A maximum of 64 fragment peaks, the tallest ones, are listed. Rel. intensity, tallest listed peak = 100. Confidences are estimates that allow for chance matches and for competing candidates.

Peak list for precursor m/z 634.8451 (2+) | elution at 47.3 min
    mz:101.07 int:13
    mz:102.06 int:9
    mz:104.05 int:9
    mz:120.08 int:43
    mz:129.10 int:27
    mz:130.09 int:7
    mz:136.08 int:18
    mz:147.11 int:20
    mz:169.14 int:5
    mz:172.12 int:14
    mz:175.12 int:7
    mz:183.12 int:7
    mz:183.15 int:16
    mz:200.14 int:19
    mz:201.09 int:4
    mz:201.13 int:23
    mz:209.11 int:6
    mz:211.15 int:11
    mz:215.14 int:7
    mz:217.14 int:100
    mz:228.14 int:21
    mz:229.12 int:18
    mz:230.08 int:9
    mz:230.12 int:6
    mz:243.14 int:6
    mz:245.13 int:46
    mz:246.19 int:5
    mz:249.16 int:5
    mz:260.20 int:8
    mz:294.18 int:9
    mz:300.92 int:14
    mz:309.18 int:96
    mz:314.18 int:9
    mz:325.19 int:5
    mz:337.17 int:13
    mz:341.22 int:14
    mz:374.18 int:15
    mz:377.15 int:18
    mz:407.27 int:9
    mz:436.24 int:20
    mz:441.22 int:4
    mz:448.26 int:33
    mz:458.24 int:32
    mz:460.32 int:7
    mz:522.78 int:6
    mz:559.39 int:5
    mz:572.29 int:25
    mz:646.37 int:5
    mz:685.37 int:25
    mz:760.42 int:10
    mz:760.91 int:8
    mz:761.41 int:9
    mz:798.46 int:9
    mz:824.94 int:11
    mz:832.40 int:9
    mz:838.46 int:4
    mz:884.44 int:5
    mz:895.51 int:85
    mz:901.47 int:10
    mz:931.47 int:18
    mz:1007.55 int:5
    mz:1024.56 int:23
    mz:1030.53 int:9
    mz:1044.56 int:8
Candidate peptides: {"MIEPILNPGER": "near certain, 99%"}
Elemental formula: C55H93N15O17S | Monoisotopic mass: 1267.6595 Da | Matched intensity: 41% | Backbone bonds with an ion: 7 of 10 | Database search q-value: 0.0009 | From protein: tRNA1(Val) (Adenine(37)-N6)-methyltransferase (KIJ07_06540, A0ABS7V4Q4) | Residues: 1-11 | Precursor neutral mass: 1267.676 Da
Fragment matches: 217.14 = a2, 895.51 = y8, 245.13 = b2, 448.26 = y8++, 458.24 = y4, 685.37 = y6, 572.29 = y5, 1024.56 = y9, 374.18 = b3, 341.22 = ILN internal, 102.06 = immonium E, 104.05 = immonium M, 798.46 = y7, 175.12 = y1, 325.19 = LNP internal, 441.22 = y4-NH3

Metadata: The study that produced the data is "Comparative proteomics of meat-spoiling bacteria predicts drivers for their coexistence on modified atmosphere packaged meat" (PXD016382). Experimental condition: material: bacterial cells; medium: meat simulation medium; time: exponential growth phase. Proteins were cut into peptides with trypsin. Instrument and fragmentation method: Q Exactive HF-X, HCD.